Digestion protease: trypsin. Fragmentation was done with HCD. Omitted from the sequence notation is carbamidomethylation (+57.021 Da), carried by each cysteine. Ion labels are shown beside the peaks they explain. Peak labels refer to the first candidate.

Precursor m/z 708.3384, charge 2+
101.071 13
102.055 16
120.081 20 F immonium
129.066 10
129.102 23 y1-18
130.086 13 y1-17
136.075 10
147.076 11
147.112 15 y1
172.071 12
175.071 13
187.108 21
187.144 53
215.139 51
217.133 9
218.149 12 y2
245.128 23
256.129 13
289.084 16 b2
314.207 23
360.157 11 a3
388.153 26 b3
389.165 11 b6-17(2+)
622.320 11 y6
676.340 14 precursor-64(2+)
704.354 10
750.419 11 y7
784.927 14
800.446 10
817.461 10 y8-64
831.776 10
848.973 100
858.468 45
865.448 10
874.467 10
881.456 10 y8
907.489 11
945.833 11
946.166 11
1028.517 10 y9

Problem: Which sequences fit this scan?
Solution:
1. [+42.0106]-MDVFMKGLSM[+15.9949]AK (secure, 99%)

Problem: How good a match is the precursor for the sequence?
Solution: Theoretical m/z 708.3402; mass error -2.6 ppm.

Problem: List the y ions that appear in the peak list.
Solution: y1, y2, y6, y7, y8 and y9.

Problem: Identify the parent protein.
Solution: Beta-synuclein (SNCB, Q16143), residues 1 to 12.

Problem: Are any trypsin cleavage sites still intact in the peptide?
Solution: The missed-cleavage count is 1, with no cut after K6.